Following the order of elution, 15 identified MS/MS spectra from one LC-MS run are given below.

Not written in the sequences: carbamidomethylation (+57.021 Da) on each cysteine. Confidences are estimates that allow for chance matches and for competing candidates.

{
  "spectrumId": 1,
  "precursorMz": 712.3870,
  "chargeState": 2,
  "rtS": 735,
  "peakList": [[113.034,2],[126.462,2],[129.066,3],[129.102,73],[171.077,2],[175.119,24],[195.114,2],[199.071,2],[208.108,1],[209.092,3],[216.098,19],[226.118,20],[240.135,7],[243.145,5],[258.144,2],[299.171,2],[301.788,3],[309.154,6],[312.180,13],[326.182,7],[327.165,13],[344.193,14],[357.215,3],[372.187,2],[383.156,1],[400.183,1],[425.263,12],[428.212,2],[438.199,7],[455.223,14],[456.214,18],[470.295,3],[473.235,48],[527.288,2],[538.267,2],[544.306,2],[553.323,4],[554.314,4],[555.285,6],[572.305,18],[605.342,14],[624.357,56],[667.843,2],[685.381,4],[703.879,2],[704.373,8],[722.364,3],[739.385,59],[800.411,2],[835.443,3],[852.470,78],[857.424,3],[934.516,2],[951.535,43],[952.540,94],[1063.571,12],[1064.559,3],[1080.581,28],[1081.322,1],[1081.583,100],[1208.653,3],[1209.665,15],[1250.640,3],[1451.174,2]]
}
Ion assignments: 175.12 y1 | 312.18 y2 | 425.26 y3 | 553.32 y4 | 624.36 y5 | 739.39 y6 | 852.47 y7 | 951.54 y8 | 1080.58 y9 | 216.10 b2 | 344.19 b3 | 473.24 b4 | 572.31 b5 | 685.38 b6 | 800.41 b7 | 722.36 y6-NH3 | 835.44 y7-NH3 | 934.52 y8-NH3 | 199.07 b2-NH3 | 326.18 b3-H2O | 327.17 b3-NH3 | 455.22 b4-H2O | 456.21 b4-NH3 | 544.31 a5 | 703.88 p-NH3++ | 240.14 int KE-H2O | 243.15 int NK | 258.14 int KE | 357.22 int KEV | 372.19 int NKE | 428.21 int IDAQ | 470.30 int KEVI
Best candidate: TNKEVIDAQLHR (prob. 0.99)
PTMs: none
Cleavages seen: 10 of 11
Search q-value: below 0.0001
Neutral mass: 1422.759 Da
Order taken from the database: T1-N2

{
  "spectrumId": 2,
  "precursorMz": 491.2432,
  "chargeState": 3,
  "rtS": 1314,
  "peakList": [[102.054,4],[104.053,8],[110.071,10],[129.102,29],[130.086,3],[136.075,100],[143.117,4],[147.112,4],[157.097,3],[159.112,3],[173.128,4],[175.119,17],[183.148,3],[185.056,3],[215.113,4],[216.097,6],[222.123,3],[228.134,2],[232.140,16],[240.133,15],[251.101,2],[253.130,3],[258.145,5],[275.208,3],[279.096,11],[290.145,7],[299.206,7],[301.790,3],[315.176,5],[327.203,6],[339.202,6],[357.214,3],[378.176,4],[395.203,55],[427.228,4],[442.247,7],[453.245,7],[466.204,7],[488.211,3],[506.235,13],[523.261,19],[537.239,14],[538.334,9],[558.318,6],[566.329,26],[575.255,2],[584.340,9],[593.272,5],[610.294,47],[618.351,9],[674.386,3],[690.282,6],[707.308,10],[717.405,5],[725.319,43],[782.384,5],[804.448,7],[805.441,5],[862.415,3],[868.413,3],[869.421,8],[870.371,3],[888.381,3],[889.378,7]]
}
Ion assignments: 175.12 y1 | 232.14 y2 | 395.20 y3 | 523.26 y4 | 610.29 y5 | 725.32 y6 | 888.38 y7 | 258.15 b2 | 357.21 b3 | 584.34 b6 | 215.11 y2-NH3 | 378.18 y3-NH3 | 506.24 y4-NH3 | 593.27 y5-NH3 | 707.31 y6-H2O | 870.37 y7-H2O | 240.13 b2-H2O | 339.20 b3-H2O | 453.25 b5-H2O | 566.33 b6-H2O | 102.05 a1 | 129.10 int VG-CO | 157.10 int VG | 216.10 int SQ | 228.13 int GGL | 251.10 int YD-CO | 279.10 int YD | 327.20 int VGGL | 136.08 immonium Y
Best candidate: EKVGGLYDSQYGR (prob. 0.99)
PTMs: none
Cleavages seen: 9 of 12
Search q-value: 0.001
Neutral mass: 1470.708 Da
Order taken from the database: E1-K2, G4-L6

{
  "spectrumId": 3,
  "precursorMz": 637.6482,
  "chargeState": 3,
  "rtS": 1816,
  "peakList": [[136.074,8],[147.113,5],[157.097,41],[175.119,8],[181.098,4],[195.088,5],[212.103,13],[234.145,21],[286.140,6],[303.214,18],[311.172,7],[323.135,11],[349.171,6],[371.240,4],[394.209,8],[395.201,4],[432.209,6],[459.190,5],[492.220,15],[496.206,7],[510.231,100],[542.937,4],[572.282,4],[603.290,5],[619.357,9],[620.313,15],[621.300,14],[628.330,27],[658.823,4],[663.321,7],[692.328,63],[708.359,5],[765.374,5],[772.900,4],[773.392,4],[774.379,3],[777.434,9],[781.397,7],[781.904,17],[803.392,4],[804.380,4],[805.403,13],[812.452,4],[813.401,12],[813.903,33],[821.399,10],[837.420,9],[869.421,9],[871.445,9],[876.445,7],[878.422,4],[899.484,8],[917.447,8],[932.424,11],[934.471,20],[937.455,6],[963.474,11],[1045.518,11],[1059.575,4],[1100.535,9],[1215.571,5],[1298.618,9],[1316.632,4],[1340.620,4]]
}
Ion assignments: 147.11 y1 | 234.15 y2 | 349.17 y3 | 496.21 y4 | 692.33 y6 | 805.40 y7 | 876.45 y8 | 963.47 y9 | 1100.54 y10 | 813.40 y15++ | 157.10 b2 | 286.14 b3 | 658.82 b13++ | 708.36 b14++ | 432.21 y4-CH4SO | 628.33 y6-CH4SO | 394.21 y7-H2O++ | 812.45 y8-CH4SO | 899.48 y9-CH4SO | 1298.62 y12-NH3 | 781.40 y15-CH4SO++ | 804.38 y15-H2O++ | 869.42 y16-NH3++ | 311.17 int PNV | 459.19 int PVM[+15.9949]D | 663.32 int PNVTNH
Best candidate: GVEPNVTNHSALPVM[+15.9949]DSK (prob. 0.99)
PTMs: oxidation on M15
Cleavages seen: 12 of 17
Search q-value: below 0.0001
Neutral mass: 1909.923 Da
Order taken from the database: G1-V2, P4-N8

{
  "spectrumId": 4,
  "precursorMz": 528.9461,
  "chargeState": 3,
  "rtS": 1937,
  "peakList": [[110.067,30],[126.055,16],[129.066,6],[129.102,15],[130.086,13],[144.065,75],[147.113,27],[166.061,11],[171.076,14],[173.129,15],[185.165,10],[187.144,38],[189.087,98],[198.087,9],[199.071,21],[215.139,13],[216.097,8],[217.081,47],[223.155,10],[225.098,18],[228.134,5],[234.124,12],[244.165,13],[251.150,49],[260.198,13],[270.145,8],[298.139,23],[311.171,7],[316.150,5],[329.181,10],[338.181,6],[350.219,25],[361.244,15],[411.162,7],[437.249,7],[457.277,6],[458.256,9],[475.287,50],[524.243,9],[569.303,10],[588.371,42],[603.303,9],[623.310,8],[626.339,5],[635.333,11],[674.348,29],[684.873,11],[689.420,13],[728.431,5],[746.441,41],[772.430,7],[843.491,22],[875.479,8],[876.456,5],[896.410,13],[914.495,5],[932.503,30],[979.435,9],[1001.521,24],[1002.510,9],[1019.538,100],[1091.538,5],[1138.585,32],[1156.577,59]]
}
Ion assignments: 147.11 y1 | 260.20 y2 | 361.24 y3 | 475.29 y4 | 588.37 y5 | 689.42 y6 | 746.44 y7 | 875.48 y8 | 932.50 y9 | 1019.54 y10 | 684.87 y13++ | 217.08 b2 | 316.15 b3 | 896.41 b9 | 129.10 y1-H2O | 130.09 y1-NH3 | 457.28 y4-H2O | 458.26 y4-NH3 | 728.43 y7-H2O | 914.50 y9-H2O | 1001.52 y10-H2O | 1002.51 y10-NH3 | 1138.59 y11-H2O | 626.34 y12-H2O++ | 199.07 b2-H2O | 298.14 b3-H2O | 979.44 b10-H2O | 189.09 a2 | 187.14 int TI-CO | 198.09 int NT-H2O | 215.14 int TI | 216.10 int NT | 223.16 int LH-CO | 225.10 int HS | 228.13 int IN | 251.15 int LH | 311.17 int TIN-H2O | 329.18 int TIN | 338.18 int LHS | 350.22 int VLH | 411.16 int HSGE | 437.25 int VLHS
Best candidate: DTVLHSGEGTINTIK (prob. 0.99)
PTMs: none
Cleavages seen: 12 of 14
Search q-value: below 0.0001
Neutral mass: 1583.816 Da
Order taken from the database: D1-T2, L4-H5

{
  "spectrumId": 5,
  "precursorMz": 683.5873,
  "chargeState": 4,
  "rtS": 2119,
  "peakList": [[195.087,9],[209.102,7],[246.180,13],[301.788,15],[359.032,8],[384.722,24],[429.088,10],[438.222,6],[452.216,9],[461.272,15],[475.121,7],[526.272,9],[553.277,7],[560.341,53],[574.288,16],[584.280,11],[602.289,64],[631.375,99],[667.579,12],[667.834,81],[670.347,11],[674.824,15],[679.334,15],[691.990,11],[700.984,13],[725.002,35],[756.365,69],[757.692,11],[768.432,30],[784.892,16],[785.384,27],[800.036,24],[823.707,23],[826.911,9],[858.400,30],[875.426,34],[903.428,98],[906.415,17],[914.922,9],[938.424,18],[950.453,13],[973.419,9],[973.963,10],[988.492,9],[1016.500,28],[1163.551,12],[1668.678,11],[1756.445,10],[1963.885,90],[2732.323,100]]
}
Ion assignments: 246.18 y2 | 461.27 y5 | 560.34 y6 | 631.38 y7 | 768.43 y8 | 384.72 y8++ | 784.89 y16++ | 858.40 y17++ | 988.49 y19++ | 602.29 b6 | 756.37 b8 | 903.43 b9 | 452.22 b9++ | 1016.50 b10 | 1163.55 b11 | 1963.89 b19 | 700.98 b20+++ | 757.69 b22+++ | 584.28 b6-H2O | 938.42 b18-NH3++ | 574.29 a6 | 679.33 p-NH3++++ | 195.09 int GH | 209.10 int AH
Best candidate: GREASTPGFIM[+15.9949]GHEFTGTAHAVGSAVK (prob. 0.90)
PTMs: oxidation on M11
Cleavages seen: 10 of 26
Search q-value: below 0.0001
Neutral mass: 2730.320 Da
Order taken from the database: G1-T6, P7-G8, G12-A19, G23-A25, V26-K27

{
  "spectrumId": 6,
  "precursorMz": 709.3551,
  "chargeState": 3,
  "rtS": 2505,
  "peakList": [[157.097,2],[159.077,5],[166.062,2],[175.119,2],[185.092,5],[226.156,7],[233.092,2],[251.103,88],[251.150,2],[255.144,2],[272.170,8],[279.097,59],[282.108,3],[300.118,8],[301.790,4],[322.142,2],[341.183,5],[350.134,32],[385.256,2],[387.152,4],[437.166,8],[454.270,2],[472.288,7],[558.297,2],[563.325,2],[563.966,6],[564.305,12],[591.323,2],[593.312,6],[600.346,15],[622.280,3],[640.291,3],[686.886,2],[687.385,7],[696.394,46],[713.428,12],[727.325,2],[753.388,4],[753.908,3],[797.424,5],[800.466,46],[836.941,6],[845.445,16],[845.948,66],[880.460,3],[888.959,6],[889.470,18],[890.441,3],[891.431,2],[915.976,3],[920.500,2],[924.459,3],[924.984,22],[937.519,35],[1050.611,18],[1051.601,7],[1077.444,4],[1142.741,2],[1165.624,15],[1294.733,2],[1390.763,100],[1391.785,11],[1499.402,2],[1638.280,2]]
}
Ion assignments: 175.12 y1 | 272.17 y2 | 385.26 y3 | 472.29 y4 | 600.35 y5 | 713.43 y6 | 800.47 y7 | 937.52 y8 | 1050.61 y9 | 1165.62 y10 | 1390.76 y12 | 845.45 y15++ | 888.96 y16++ | 279.10 b2 | 350.13 b3 | 437.17 b4 | 255.14 y2-NH3 | 454.27 y4-H2O | 696.39 y6-NH3 | 920.50 y8-NH3 | 686.89 y12-H2O++ | 687.39 y12-NH3++ | 836.94 y15-NH3++ | 880.46 y16-NH3++ | 915.98 y17-NH3++ | 251.10 a2 | 322.14 a3 | 157.10 int SP-CO | 159.08 int AS | 185.09 int SP | 226.16 int PK | 251.15 int IH | 282.11 int PSD-H2O | 300.12 int PSD | 341.18 int DPK | 387.15 int SPSD | 591.32 int PKDIH | 640.29 int PSDPKD
Best candidate: DYASPSDPKDIHSLQSLPR (prob. 0.99)
PTMs: none
Cleavages seen: 14 of 18
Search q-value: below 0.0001
Neutral mass: 2125.043 Da
Order taken from the database: D1-Y2, P5-D7, P8-K9

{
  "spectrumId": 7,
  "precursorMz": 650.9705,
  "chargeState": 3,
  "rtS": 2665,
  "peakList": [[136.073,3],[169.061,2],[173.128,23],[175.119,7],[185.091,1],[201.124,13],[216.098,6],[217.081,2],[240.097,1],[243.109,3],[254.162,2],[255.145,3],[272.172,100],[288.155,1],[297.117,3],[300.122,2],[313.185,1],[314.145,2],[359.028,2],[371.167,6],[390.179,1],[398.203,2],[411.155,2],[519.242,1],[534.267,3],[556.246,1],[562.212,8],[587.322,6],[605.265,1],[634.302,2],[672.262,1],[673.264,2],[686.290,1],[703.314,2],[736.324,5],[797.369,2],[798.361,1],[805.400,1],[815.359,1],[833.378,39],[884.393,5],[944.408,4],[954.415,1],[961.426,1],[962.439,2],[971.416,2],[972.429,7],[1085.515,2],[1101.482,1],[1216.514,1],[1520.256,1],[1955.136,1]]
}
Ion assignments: 175.12 y1 | 272.17 y2 | 534.27 y4 | 736.32 y6 | 833.38 y7 | 201.12 b2 | 288.16 b3 | 254.16 y2-H2O | 255.15 y2-NH3 | 944.41 y8-NH3 | 398.20 b4-H2O | 173.13 a2 | 185.09 int PS | 216.10 int SQ | 243.11 int NQ | 314.15 int QGQ | 390.18 int QFN | 562.21 int PSDFD
Best candidate: SLSQFNQGQQPSDFDPR (prob. 0.99)
PTMs: none
Cleavages seen: 7 of 16
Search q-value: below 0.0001
Neutral mass: 1949.890 Da
Order taken from the database: S1-L2, Q4-Q10, S12-D13, F14-D15

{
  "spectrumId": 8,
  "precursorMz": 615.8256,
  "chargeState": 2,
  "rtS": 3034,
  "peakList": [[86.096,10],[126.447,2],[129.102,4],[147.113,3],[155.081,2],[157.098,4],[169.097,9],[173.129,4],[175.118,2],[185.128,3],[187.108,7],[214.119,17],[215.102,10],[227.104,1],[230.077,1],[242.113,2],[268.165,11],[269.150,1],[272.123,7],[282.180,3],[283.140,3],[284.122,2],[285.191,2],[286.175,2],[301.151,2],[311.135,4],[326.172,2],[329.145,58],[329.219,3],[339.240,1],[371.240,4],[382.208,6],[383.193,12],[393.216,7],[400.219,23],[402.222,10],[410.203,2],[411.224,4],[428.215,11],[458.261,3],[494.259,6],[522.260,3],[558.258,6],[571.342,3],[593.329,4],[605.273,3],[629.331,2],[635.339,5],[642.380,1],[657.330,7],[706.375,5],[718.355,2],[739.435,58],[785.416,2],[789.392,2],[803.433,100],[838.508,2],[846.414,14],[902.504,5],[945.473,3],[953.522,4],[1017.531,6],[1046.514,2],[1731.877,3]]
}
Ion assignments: 147.11 y1 | 393.22 y3 | 522.26 y4 | 635.34 y5 | 706.38 y6 | 803.43 y7 | 402.22 y7++ | 902.50 y8 | 1017.53 y9 | 214.12 b3 | 329.15 b4 | 428.22 b5 | 129.10 y1-H2O | 329.22 y3-CH4SO | 458.26 y4-CH4SO | 571.34 y5-CH4SO | 642.38 y6-CH4SO | 739.44 y7-CH4SO | 785.42 y7-H2O | 838.51 y8-CH4SO | 311.14 b4-H2O | 410.20 b5-H2O | 301.15 a4 | 400.22 a5 | 157.10 int GV | 169.10 int PA | 185.13 int AL | 187.11 int VD-CO | 215.10 int VD | 268.17 int VPA | 272.12 int GVD | 282.18 int PAL | 383.19 int DVPA | 411.22 int VDVP | 558.26 int PALEM[+15.9949] | 657.33 int PALEM[+15.9949]V | 86.10 immonium L/I
Best candidate: GGVDVPALEM[+15.9949]VK (prob. 0.99)
PTMs: oxidation on M10
Cleavages seen: 8 of 11
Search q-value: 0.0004
Neutral mass: 1229.637 Da
Order taken from the database: G1-V3, M10-V11

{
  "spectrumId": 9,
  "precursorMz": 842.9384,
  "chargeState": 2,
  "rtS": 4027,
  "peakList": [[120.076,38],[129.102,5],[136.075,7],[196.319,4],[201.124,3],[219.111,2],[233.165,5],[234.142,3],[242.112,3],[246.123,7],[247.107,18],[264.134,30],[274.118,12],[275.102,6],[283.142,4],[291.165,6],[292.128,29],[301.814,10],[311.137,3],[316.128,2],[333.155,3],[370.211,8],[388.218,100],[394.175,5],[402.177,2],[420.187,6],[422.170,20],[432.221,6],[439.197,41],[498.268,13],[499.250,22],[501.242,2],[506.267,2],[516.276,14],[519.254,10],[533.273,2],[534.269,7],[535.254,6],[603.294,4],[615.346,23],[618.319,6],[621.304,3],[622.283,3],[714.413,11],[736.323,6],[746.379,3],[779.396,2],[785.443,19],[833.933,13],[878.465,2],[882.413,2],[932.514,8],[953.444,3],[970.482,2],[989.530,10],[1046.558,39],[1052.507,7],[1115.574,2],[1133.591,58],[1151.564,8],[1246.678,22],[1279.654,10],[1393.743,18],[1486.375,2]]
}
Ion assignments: 234.14 y2 | 291.17 y3 | 388.22 y4 | 516.28 y5 | 615.35 y6 | 714.41 y7 | 785.44 y8 | 932.51 y9 | 989.53 y10 | 1046.56 y11 | 1133.59 y12 | 1246.68 y13 | 1393.74 y14 | 292.13 b2 | 439.20 b3 | 129.10 y1-H2O | 370.21 y4-H2O | 498.27 y5-H2O | 499.25 y5-NH3 | 1115.57 y12-H2O | 274.12 b2-H2O | 275.10 b2-NH3 | 422.17 b3-NH3 | 534.27 b4-H2O | 535.25 b4-NH3 | 621.30 b5-H2O | 622.28 b5-NH3 | 736.32 b7-NH3 | 882.41 b8-H2O | 953.44 b9-H2O | 1052.51 b10-H2O | 1279.65 b12-H2O | 264.13 a2 | 833.93 p-H2O++ | 201.12 int LS | 219.11 int FA | 242.11 int PGS | 283.14 int YF-CO | 311.14 int YF | 333.16 int GGFA | 136.08 immonium Y
Best candidate: QYFLSGGFAVVQPGSK (prob. 0.99)
PTMs: none
Cleavages seen: 13 of 15
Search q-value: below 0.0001
Neutral mass: 1683.862 Da
Order taken from the database: Q1-Y2, S15-K16

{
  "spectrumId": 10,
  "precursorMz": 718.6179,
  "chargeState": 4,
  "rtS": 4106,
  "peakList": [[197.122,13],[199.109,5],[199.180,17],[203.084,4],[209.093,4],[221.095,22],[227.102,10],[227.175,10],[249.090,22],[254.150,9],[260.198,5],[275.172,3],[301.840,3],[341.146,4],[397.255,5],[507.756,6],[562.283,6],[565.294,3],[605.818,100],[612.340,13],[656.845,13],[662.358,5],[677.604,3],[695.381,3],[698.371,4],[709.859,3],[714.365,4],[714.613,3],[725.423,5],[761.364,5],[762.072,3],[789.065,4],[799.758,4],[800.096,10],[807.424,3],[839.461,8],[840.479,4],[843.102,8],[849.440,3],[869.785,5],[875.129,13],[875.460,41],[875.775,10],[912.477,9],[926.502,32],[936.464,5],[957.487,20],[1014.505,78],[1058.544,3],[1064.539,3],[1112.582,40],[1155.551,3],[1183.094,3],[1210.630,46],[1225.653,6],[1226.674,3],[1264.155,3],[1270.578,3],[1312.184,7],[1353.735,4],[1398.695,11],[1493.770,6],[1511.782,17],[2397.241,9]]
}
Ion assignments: 260.20 y2 | 397.26 y3 | 612.34 y5 | 725.42 y6 | 839.46 y7 | 926.50 y8 | 1112.58 y9 | 1225.65 y10 | 2397.24 y20 | 799.76 y20+++ | 1312.18 y22++ | 875.13 y22+++ | 249.09 b2 | 221.10 a2 | 714.37 p-NH3++++ | 341.15 int PEN | 714.61 p-NH3++++ 13C | 800.10 y20+++ 13C
Best candidate: M[+15.9949]TPENAEFRPTLDKLWSNLSQHIK (prob. 0.90)
PTMs: oxidation on M1
Cleavages seen: 10 of 23
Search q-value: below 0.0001
Neutral mass: 2870.442 Da
Order taken from the database: M1-T2, P3-E4, N5-K14, S20-Q21, I23-K24
Further peaks fit a co-eluting peptide: ILPVGPVDEIEQK/2 at m/z 718.90, with 227.18 b2 | 275.17 y2 | 761.36 y6 | 957.49 y8 | 1014.51 y9 | 1210.63 y11

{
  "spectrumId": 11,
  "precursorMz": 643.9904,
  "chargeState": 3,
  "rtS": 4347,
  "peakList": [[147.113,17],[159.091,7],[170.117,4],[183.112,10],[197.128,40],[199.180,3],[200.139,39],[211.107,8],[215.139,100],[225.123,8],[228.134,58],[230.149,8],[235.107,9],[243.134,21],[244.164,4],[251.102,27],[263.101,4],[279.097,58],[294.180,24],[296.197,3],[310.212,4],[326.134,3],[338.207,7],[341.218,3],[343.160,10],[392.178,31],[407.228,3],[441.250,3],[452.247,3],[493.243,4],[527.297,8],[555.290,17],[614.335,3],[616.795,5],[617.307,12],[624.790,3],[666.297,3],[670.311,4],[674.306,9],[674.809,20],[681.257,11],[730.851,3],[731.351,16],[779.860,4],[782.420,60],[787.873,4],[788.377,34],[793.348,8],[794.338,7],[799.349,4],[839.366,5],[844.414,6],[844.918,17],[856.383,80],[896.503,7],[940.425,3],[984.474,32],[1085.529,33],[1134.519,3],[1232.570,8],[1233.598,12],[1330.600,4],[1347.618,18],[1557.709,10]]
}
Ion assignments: 147.11 y1 | 294.18 y2 | 441.25 y3 | 555.29 y4 | 670.31 y5 | 799.35 y6 | 856.38 y7 | 984.47 y8 | 1085.53 y9 | 1232.57 y10 | 616.80 y10++ | 1347.62 y11 | 674.31 y11++ | 730.85 y12++ | 787.87 y13++ | 844.41 y14++ | 243.13 b2 | 839.37 y7-NH3 | 1330.60 y11-NH3 | 1557.71 y13-NH3 | 225.12 b2-H2O | 338.21 b3-H2O | 452.25 b4-H2O | 215.14 a2 | 200.14 int IN-CO | 228.13 int IN | 230.15 int TK | 235.11 int DF-CO | 263.10 int DF | 341.22 int IIN | 343.16 int NID
Best candidate: EIINIDFTKGEDNFFK (prob. 0.99)
PTMs: none
Cleavages seen: 14 of 15
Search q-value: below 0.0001
Neutral mass: 1928.949 Da
Order taken from the database: E1-I2

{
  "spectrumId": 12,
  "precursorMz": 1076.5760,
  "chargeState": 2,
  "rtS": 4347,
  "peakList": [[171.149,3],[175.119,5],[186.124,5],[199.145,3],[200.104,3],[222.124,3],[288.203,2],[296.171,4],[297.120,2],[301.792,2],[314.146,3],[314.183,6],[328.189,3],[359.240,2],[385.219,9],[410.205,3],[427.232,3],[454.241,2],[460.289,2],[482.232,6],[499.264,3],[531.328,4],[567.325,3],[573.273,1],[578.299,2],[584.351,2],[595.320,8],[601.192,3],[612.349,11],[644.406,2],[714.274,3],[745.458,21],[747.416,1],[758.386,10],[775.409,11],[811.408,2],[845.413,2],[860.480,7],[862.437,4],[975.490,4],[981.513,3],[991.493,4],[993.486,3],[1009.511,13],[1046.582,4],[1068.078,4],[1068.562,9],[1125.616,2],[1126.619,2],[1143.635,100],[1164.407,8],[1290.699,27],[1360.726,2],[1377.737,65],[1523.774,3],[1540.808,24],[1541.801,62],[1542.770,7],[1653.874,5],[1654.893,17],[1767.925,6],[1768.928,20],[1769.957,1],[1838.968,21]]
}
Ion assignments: 175.12 y1 | 288.20 y2 | 359.24 y3 | 460.29 y4 | 531.33 y5 | 644.41 y6 | 745.46 y7 | 860.48 y8 | 1046.58 y10 | 1143.64 y11 | 1290.70 y12 | 1377.74 y13 | 1540.81 y14 | 1653.87 y15 | 1767.93 y16 | 1838.97 y17 | 186.12 b2 | 314.18 b3 | 385.22 b4 | 499.26 b5 | 612.35 b6 | 775.41 b7 | 862.44 b8 | 1009.51 b9 | 811.41 b15++ | 1125.62 y11-H2O | 1126.62 y11-NH3 | 1360.73 y13-NH3 | 1523.77 y14-NH3 | 975.49 y18-NH3++ | 296.17 b3-H2O | 482.23 b5-NH3 | 595.32 b6-NH3 | 758.39 b7-NH3 | 845.41 b8-NH3 | 991.49 b9-H2O | 584.35 a6 | 747.42 a7 | 981.51 a9 | 1068.08 p-NH3++ | 200.10 int QA | 314.15 int QAN | 427.23 int QANL
Best candidate: GKQANLYSFPSVDTLATALR (prob. 0.99)
PTMs: none
Cleavages seen: 17 of 19
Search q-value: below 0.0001
Neutral mass: 2151.137 Da
Order taken from the database: G1-K2, S11-V12

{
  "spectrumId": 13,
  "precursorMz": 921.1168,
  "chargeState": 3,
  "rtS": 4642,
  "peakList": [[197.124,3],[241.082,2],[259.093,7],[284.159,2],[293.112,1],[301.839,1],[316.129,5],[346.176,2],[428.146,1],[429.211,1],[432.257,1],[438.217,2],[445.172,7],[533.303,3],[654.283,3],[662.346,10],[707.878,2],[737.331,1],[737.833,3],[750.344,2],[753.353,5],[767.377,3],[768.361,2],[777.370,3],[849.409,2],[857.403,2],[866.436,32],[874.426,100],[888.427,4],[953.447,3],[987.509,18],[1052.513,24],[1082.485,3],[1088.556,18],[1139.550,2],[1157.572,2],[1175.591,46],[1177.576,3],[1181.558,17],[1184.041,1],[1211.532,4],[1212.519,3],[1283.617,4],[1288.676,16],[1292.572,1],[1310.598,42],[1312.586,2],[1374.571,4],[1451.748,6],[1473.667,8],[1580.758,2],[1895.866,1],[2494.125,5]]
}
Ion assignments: 432.26 y3 | 533.30 y4 | 662.35 y5 | 777.37 y6 | 874.43 y7 | 987.51 y8 | 1088.56 y9 | 1175.59 y10 | 1288.68 y11 | 1451.75 y12 | 753.35 b8 | 866.44 b9 | 1052.51 b10 | 1181.56 b11 | 1310.60 b12 | 1473.67 b13 | 857.40 y7-NH3 | 1157.57 y10-H2O | 849.41 b9-NH3 | 241.08 int EE-H2O | 259.09 int EE | 293.11 int EY | 316.13 int WE | 429.21 int IWE | 445.17 int WEE
Best candidate: VPAGANQDIWEEYLSTLPDETKER (prob. 0.98)
PTMs: none
Cleavages seen: 14 of 23
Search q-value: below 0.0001
Neutral mass: 2760.329 Da
Order taken from the database: V1-D8, K22-R24

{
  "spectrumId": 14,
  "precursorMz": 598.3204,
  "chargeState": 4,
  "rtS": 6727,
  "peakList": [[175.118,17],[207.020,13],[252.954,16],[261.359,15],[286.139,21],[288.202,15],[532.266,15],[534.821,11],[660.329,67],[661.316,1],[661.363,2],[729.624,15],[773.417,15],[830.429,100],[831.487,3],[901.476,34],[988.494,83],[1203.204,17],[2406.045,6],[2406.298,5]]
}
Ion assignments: 175.12 y1 | 288.20 y2 | 532.27 y4 | 660.33 y5 | 773.42 y6 | 830.43 y7 | 901.48 y8 | 988.49 y9 | 286.14 int IGD
Best candidate: ISSLAASFIGDLVQSAGLQDELR (prob. 0.90)
PTMs: none
Cleavages seen: 8 of 22
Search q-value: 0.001
Neutral mass: 2389.252 Da
Order taken from the database: I1-Q14, D20-E21

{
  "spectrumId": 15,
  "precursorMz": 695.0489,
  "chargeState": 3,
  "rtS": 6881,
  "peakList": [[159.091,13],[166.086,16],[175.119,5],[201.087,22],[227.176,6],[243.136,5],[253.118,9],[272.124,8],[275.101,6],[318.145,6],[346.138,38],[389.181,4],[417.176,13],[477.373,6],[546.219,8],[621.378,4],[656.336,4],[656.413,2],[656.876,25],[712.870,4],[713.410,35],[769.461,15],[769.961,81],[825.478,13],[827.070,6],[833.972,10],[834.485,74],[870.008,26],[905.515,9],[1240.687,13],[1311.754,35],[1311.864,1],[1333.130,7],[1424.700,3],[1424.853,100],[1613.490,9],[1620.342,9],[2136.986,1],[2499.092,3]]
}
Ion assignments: 175.12 y1 | 1311.75 y12 | 1424.85 y13 | 769.46 y14++ | 833.97 y15++ | 275.10 b2 | 346.14 b3 | 417.18 b4 | 546.22 b5 | 825.48 y15-NH3++ | 318.15 a3 | 389.18 a4 | 272.12 int AAE
Best candidate: [-17.0265]-QYAAEILAILVQSSPANRR (prob. 0.90)
PTMs: cyclisation to pyroglutamate on the N-terminus
Cleavages seen: 7 of 18
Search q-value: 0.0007
Neutral mass: 2082.125 Da
Order taken from the database: Q1-Y2, A8-R18

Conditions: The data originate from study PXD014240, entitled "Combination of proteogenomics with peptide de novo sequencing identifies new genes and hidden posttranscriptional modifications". Sample organism: Sordaria macrospora. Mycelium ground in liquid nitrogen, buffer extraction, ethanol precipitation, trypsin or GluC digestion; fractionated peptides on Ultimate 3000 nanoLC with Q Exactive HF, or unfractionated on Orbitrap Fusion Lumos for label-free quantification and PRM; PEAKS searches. Sample details: strain: R19027 (wild type); genotype: wild type; genome: PRJNA391581; material: mycelium; time: 7 days; medium: BMM liquid medium; method: trypsin digestion, pH 8. Enzyme: trypsin.